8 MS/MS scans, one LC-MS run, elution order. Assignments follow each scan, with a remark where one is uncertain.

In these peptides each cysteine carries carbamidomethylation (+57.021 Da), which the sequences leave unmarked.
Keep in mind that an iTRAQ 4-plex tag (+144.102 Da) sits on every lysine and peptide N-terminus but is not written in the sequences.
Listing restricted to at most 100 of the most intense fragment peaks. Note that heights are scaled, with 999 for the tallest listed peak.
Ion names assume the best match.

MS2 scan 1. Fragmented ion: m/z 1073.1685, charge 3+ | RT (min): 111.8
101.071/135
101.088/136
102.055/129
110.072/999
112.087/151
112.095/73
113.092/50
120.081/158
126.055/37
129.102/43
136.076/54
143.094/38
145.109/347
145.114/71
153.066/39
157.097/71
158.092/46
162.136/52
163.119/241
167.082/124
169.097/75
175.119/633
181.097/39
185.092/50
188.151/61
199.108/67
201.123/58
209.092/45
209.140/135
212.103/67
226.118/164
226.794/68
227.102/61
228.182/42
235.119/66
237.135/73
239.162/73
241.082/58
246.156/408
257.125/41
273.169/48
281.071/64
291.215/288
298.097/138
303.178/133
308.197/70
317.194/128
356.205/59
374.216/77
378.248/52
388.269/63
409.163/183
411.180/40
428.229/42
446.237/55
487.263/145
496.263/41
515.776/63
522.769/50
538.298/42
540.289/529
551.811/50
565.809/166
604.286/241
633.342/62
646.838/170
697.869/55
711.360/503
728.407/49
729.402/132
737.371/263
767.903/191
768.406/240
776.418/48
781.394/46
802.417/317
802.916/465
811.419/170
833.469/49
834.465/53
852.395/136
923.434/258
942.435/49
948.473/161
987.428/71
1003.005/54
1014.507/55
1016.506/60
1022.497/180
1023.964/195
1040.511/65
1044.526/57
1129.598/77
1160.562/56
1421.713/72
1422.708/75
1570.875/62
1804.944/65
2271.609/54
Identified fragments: 175.119 is y1 +R, 303.178 is y2 +Q, 604.286 is y5 +PGM(ox), 317.194 is b2 +AT, 446.237 is b3 +E, 487.263 is b8++, 515.776 is b9++ +G, 1129.598 is b10 +V, 646.838 is b11++ +Y, 1421.713 is b12 +E, 711.360 is b12++, 767.903 is b13++ +L, 811.419 is b14++ +S, 1016.506 is b17++ +LCH, 158.092 is y1-NH3, 540.289 is y5-CH4SO, 987.428 is y10-H3PO4, 428.229 is b3-H2O, 802.417 is b14-H2O++, 188.151 is a1, 411.180 is int(LCH), 101.071 is imm Q, 102.055 is imm E, 110.072 is imm H, 112.087 is imm R-NH3, 136.076 is imm Y, 145.109 is tag ion, 768.406 is b13++ isotope, 802.916 is b14-H2O++ isotope, 1422.708 is b12 isotope
Proposed peptide: ATEGNRVTGVYELSLCHVADAGS(ph)PGM(ox)QR selected as M+2
Match confidence: 98%
Close rivals: n/a
Chemical formula: C127[13C]3H212N40[15N]O48PS2
Calculated monoisotopic mass: 3214.4658 Da
Neutral mass: 3216.484 Da (M+2 peak)

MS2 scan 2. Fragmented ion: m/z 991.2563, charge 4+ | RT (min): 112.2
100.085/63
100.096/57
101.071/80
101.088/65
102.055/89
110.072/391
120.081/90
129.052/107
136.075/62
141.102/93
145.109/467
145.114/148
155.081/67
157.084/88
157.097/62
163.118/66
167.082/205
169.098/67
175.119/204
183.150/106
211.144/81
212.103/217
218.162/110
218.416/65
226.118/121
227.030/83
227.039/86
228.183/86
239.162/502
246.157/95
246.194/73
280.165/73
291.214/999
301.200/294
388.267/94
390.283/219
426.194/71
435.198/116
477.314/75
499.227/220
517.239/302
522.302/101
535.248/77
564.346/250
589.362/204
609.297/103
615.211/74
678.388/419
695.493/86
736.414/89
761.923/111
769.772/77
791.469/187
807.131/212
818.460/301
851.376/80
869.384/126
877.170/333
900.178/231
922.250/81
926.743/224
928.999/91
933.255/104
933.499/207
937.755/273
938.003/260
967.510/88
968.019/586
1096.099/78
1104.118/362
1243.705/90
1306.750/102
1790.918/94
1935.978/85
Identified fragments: 291.214 is y1 +K, 390.283 is y2 +V, 477.314 is y3 +S, 239.162 is y3++, 564.346 is y4 +S, 678.388 is y5 +N, 791.469 is y6 +I, 589.362 is y8++ +NK, 1306.750 is y9 +E, 761.923 is y11++ +SE, 818.460 is y12++ +L, 968.019 is y15++ +PSD, 1104.118 is y16++ +K, 736.414 is y16+++, 807.131 is y18+++ +LV, 877.170 is y20+++ +PL, 246.157 is b1 +T, 535.248 is b4 +SSD, 517.239 is b4-H2O, 869.384 is b7-H3PO4, 435.198 is b7-H3PO4++, 218.162 is a1, 183.150 is int(PL-CO), 211.144 is int(PL), 212.103 is int(NP), 695.493 is int(PLLVK), 102.055 is imm E, 110.072 is imm H, 145.109 is tag ion
Proposed peptide: TSSDHT(ph)NPTS(ph)PLLVKPSDLSEENKINSSVK selected as M+1
Match confidence: 40%
Close rivals: TSS(ph)DHTNPTS(ph)PLLVKPSDLSEENKINSSVK selected as M+1 - 25%; TS(ph)SDHTNPTS(ph)PLLVKPSDLSEENKINSSVK selected as M+1 - 20%; TSSDHT(ph)NPT(ph)SPLLVKPSDLSEENKINSSVK selected as M+1 - 5%
Neutral mass: 3960.996 Da (M+1 peak)

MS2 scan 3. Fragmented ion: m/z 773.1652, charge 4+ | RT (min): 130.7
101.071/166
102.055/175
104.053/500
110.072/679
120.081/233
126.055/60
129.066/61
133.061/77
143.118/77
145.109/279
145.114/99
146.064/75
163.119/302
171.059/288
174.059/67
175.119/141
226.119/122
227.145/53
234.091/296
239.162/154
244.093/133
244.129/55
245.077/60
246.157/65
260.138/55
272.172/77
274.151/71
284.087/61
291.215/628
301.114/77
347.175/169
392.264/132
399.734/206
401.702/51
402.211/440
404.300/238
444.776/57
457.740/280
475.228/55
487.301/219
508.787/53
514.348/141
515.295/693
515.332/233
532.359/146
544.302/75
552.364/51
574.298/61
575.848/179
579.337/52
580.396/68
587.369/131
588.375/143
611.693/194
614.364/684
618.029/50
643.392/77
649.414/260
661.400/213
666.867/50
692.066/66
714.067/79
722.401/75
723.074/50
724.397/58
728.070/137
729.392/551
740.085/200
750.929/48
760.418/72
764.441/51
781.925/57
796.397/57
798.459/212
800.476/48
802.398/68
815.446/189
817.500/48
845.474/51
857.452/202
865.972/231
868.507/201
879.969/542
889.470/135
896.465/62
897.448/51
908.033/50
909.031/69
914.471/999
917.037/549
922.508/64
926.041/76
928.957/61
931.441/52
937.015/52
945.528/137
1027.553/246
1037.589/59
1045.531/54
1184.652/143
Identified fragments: 291.215 is y1 +K, 404.300 is y2 +I, 532.359 is y3 +Q, 661.400 is y4 +E, 798.459 is y5 +H, 399.734 is y5++, 945.528 is y6 +F, 508.787 is y7++ +A, 544.302 is y8++ +A, 1184.652 is y9 +P, 274.151 is b1 +E, 402.211 is b2 +Q, 515.295 is b3 +L, 614.364 is b4 +V, 729.392 is b5 +D, 857.452 is b6 +Q, 914.471 is b7 +G, 1027.553 is b8 +I, 514.348 is y3-H2O, 515.332 is y3-NH3, 643.392 is y4-H2O, 868.507 is y13-H3PO4++, 917.037 is y14-H3PO4++, 897.448 is b7-NH3, 246.157 is a1, 487.301 is a3, 244.093 is int(DQ), 301.114 is int(DQG), 580.396 is int(PPLK), 101.071 is imm Q, 102.055 is imm E, 104.053 is imm M, 110.072 is imm H, 120.081 is imm F, 145.109 is tag ion
Proposed peptide: EQLVDQGIMPPLKS(ph)PAAFHEQIK selected as M+1
Match confidence: 99%
Close rivals: n/a
Chemical formula: C128[13C]9H223N33[15N]3O40PS
Calculated monoisotopic mass: 3087.6194 Da
Neutral mass: 3088.632 Da (M+1 peak)

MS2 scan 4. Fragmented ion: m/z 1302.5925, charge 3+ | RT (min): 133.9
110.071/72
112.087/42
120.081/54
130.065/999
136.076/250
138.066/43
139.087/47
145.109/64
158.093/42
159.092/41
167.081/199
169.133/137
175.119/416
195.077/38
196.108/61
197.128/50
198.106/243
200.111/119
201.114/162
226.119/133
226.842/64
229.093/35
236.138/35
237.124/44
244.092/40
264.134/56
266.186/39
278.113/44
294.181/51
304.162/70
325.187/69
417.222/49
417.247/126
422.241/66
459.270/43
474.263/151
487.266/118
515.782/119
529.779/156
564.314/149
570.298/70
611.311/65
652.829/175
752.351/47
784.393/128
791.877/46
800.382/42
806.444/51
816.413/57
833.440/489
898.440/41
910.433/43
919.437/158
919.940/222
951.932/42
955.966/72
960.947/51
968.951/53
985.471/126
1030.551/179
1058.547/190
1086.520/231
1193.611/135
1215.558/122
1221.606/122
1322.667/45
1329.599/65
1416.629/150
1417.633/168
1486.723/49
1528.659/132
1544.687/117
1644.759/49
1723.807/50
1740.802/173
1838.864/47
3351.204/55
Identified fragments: 175.119 is y1 +R, 304.162 is y2 +E, 417.247 is y3 +L, 564.314 is y4 +F, 784.393 is y6 +GY, 898.440 is y7 +N, 985.471 is y8 +S, 1086.520 is y9 +T, 1215.558 is y10 +E, 1329.599 is y11 +N, 1416.629 is y12 +S, 1544.687 is y13 +Q, 1740.802 is y15 +PV, 919.437 is y16++ +P, 833.440 is b6, 417.222 is b6++, 1058.547 is b8 +PQ, 529.779 is b8++, 1221.606 is b9 +Y, 611.311 is b9++, 1322.667 is b10 +T, 800.382 is b12++ +YN, 158.093 is y1-NH3, 1723.807 is y15-NH3, 910.433 is y16-H2O++, 816.413 is b6-NH3, 652.829 is b10-H2O++, 791.877 is b12-NH3++, 1030.551 is a8, 1193.611 is a9, 169.133 is int(PV-CO), 197.128 is int(PV), 226.119 is int(PQ), 229.093 is int(NN), 244.092 is int(NE), 278.113 is int(YN), 294.181 is int(PPV), 325.187 is int(PVQ), 422.241 is int(PPVQ), 112.087 is imm R-NH3, 120.081 is imm F, 136.076 is imm Y, 159.092 is imm W, 145.109 is tag ion, 919.940 is y16++ isotope, 1417.633 is y12 isotope
Proposed peptide: RPYTGNPQYTYNNWS(ph)PPVQSNETSNGYFLER selected as M+2
Match confidence: 90%
Close rivals: RPYTGNPQYTYNN(deam)WS(ph)PPVQSNETSNGYFLER selected as M+1 - 5%
Chemical formula: C168[13C]3H244N46[15N]O57P
Calculated monoisotopic mass: 3902.7448 Da
Neutral mass: 3904.756 Da (M+2 peak)

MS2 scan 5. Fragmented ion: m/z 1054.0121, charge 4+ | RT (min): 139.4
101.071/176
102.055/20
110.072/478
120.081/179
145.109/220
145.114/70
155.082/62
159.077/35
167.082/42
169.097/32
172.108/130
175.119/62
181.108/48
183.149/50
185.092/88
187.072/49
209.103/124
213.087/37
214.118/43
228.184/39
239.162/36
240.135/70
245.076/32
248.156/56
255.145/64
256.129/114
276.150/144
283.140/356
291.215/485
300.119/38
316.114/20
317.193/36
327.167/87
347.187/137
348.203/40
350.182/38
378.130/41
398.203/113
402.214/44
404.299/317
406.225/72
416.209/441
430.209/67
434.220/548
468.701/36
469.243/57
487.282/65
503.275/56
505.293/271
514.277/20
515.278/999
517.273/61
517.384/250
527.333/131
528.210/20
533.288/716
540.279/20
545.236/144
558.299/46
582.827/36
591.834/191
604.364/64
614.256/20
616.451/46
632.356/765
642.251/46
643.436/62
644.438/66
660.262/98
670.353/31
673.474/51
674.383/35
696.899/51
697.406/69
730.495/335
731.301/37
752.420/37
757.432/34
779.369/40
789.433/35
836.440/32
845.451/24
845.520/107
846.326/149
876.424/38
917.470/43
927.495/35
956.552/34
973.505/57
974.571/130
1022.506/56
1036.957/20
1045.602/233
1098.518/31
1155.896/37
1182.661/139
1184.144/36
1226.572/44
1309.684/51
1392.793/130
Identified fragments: 291.215 is y1 +K, 404.299 is y2 +L, 517.384 is y3 +L, 616.451 is y4 +V, 673.474 is y5 +G, 730.495 is y6 +G, 845.520 is y7 +D, 974.571 is y8 +E, 1045.602 is y9 +A, 1182.661 is y10 +H, 591.834 is y10++, 1392.793 is y12 +PI, 696.899 is y12++, 276.150 is b1 +M, 347.187 is b2 +A, 434.220 is b3 +S, 533.288 is b4 +V, 632.356 is b5 +V, 956.552 is y8-H2O, 582.827 is y10-H2O++, 752.420 is y13-NH3++, 416.209 is b3-H2O, 515.278 is b4-H2O, 248.156 is a1, 406.225 is a3, 505.293 is a4, 604.364 is a5, 155.082 is int(PG), 159.077 is int(AS), 181.108 is int(HA-CO), 187.072 is int(DA), 209.103 is int(HA), 214.118 is int(GGV), 245.076 is int(ED), 283.140 is int(PGQ), 316.114 is int(AED), 348.203 is int(PIH), 378.130 is int(FDD), 430.209 is int(PGQF), 545.236 is int(PGQFD), 660.262 is int(PGQFDD), 101.071 is imm Q, 102.055 is imm E, 110.072 is imm H, 120.081 is imm F, 145.109 is tag ion, 697.406 is y12++ isotope
Proposed peptide: MASVVPGQFDDADS(ph)SDSENKELQPIHAEDGGVLLK selected as M+2
Match confidence: 30%
Close rivals: MASVVPGQFDDADSS(ph)DSENKELQPIHAEDGGVLLK selected as M+2 - 25%; MASVVPGQFDDADSSDS(ph)ENKELQPIHAEDGGVLLK selected as M+2 - 25%; MASVVPGQFDDADS(ph)SDSEN(deam)KELQPIHAEDGGVLLK selected as M+1 - 5%; something unlisted - 15%
Neutral mass: 4212.019 Da (M+2 peak)

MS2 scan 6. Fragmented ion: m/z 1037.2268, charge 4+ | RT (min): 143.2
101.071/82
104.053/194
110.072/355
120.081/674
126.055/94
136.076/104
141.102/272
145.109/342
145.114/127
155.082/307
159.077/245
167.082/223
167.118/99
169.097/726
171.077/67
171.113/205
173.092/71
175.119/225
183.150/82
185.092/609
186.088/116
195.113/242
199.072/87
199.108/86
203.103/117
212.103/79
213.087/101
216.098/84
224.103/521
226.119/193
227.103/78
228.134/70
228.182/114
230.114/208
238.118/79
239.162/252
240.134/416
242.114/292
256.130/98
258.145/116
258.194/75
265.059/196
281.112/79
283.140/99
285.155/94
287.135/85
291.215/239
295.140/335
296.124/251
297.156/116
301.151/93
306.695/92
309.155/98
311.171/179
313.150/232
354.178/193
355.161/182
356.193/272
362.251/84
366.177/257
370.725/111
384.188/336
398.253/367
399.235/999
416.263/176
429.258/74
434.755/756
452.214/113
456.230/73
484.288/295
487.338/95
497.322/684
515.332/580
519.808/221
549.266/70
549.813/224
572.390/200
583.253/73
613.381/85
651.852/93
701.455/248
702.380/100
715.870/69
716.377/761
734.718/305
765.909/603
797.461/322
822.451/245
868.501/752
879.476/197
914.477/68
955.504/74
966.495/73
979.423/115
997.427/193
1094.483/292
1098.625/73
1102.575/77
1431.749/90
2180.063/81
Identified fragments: 429.258 is b4, 701.455 is b5 +K, 1098.625 is b10, 549.813 is b10++, 651.852 is b12++ +FG, 1431.749 is b13 +E, 716.377 is b13++, 765.909 is b14++ +V, 822.451 is b15++ +L, 879.476 is b16++ +N, 185.092 is y2-H3PO4, 265.059 is y2-H2O, 997.427 is y9-H3PO4, 1094.483 is y10-H3PO4, 914.477 is b17-NH3++, 186.088 is int(GGA), 226.119 is int(PAG), 283.140 is int(PAGG), 287.135 is int(TAN), 355.161 is int(PEQ), 452.214 is int(PPEQ), 549.266 is int(PPPEQ), 583.253 is int(PPEQM), 101.071 is imm Q, 104.053 is imm M, 120.081 is imm F, 145.109 is tag ion
Proposed peptide: VGGAKPAGGDFGEVLNSTANATSTMTTEPPPEQMTES(ph)P selected as M+1
Match confidence: 60%
Close rivals: VGGAKPAGGDFGEVLNSTANATSTMTTEPPPEQMT(ph)ESP selected as M+1 - 10%; something unlisted - 30%
Neutral mass: 4144.878 Da (M+1 peak)

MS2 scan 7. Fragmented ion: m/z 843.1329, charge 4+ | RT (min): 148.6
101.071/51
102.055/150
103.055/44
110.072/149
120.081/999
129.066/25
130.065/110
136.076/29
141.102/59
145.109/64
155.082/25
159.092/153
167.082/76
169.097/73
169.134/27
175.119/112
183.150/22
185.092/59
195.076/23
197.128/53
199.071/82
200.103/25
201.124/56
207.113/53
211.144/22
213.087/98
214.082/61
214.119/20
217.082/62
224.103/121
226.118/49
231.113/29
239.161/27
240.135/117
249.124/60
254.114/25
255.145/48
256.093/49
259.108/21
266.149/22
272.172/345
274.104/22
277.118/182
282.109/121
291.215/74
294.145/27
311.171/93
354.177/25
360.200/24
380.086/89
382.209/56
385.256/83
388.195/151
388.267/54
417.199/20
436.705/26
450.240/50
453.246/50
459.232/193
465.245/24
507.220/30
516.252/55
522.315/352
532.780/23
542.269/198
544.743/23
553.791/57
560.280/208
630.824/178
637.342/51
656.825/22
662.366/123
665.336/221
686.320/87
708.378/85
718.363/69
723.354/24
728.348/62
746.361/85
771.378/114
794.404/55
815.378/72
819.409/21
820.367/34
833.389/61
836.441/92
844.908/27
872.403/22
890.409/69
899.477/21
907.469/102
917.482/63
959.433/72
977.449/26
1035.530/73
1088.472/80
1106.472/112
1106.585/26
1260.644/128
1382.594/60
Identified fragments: 175.119 is y1 +R, 272.172 is y2 +P, 385.256 is y3 +L, 522.315 is y4 +H, 637.342 is y5 +D, 708.378 is y6 +A, 836.441 is y7 +Q, 907.469 is y8 +A, 1035.530 is y9 +Q, 1106.585 is y10 +A, 553.791 is y10++, 1260.644 is y12 +PG, 630.824 is y12++, 820.367 is y15++ +PDS(ph), 388.195 is b3 +GGE, 459.232 is b4 +A, 560.280 is b5 +T, 746.361 is b6 +W, 833.389 is b7 +S, 890.409 is b8 +G, 977.449 is b9 +S, 1382.594 is b12 +EFE, 255.145 is y2-NH3, 819.409 is y7-NH3, 665.336 is y13-H3PO4++, 771.378 is y15-H3PO4++, 844.908 is y16-H3PO4++, 542.269 is b5-H2O, 728.348 is b6-H2O, 815.378 is b7-H2O, 872.403 is b8-H2O, 959.433 is b9-H2O, 1088.472 is b10-H2O, 360.200 is a3, 718.363 is a6, 129.066 is int(GA), 155.082 is int(PG), 183.150 is int(LP-CO), 185.092 is int(PD-CO), 199.071 is int(SE-H2O), 200.103 is int(AQ), 201.124 is int(IS), 211.144 is int(LP), 213.087 is int(PD), 217.082 is int(SE), 226.118 is int(PGA), 249.124 is int(EF-CO), 256.093 is int(GSE-H2O), 259.108 is int(EF-H2O), 274.104 is int(GSE), 277.118 is int(EF), 354.177 is int(PGAQ), 380.086 is int(PDS(ph)), 101.071 is imm Q, 102.055 is imm E, 110.072 is imm H, 120.081 is imm F, 159.092 is imm W, 145.109 is tag ion
Proposed peptide: GGEATWSGSEFEISFPDS(ph)PGAQAQADHLPR selected as M+1
Match confidence: 99%
Close rivals: n/a
Chemical formula: C141[13C]3H211N39[15N]O52P
Calculated monoisotopic mass: 3367.4905 Da
Neutral mass: 3368.502 Da (M+1 peak)

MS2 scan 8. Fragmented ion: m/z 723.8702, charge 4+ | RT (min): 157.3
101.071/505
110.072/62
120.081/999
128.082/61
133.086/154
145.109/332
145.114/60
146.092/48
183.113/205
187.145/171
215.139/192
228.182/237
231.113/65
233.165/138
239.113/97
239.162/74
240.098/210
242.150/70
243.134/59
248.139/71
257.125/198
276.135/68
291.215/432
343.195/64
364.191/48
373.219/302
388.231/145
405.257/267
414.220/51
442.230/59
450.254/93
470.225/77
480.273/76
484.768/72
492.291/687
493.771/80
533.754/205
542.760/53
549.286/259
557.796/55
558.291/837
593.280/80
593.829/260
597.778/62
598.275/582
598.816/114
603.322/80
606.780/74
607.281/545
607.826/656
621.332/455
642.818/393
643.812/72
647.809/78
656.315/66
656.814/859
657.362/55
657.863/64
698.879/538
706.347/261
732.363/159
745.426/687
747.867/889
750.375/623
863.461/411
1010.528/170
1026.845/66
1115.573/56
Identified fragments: 291.215 is y1 +K, 405.257 is y2 +N, 492.291 is y3 +S, 621.332 is y4 +E, 750.375 is y5 +E, 863.461 is y6 +L, 1010.528 is y7 +F, 542.760 is b8++, 607.281 is b9++ +E, 656.814 is b10++ +V, 706.347 is b11++ +V, 388.231 is y2-NH3, 603.322 is y4-H2O, 732.363 is y5-H2O, 745.426 is b5-H3PO4, 373.219 is b5-H3PO4++, 450.254 is b7-H3PO4++, 493.771 is b8-H3PO4++, 533.754 is b8-H2O++, 1115.573 is b9-H3PO4, 558.291 is b9-H3PO4++, 598.275 is b9-H2O++, 607.826 is b10-H3PO4++, 647.809 is b10-H2O++, 657.362 is b11-H3PO4++, 747.867 is b12-H2O++, 187.145 is int(TL-CO), 215.139 is int(TL), 242.150 is int(LQ), 243.134 is int(LE), 248.139 is int(QF-CO), 257.125 is int(QQ), 276.135 is int(QF), 343.195 is int(TLQ), 470.225 is int(PGSEV), 101.071 is imm Q, 120.081 is imm F, 145.109 is tag ion, 657.863 is b11-H3PO4++ isotope
Proposed peptide: MKAGS(ph)PGSEVVTLQQFLEESNK selected as M+1
Match confidence: 90%
Close rivals: n/a
Chemical formula: C114[13C]9H204N30[15N]3O42PS
Calculated monoisotopic mass: 2890.4513 Da
Neutral mass: 2891.452 Da (M+1 peak)

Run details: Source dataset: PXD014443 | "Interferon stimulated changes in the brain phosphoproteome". The sample derives from Mus musculus. Sample conditions: material: primary astrocytes; extract: singly phosphorylated peptides; fraction: 2. Digestion was done with trypsin. Analysis was carried out on Q Exactive.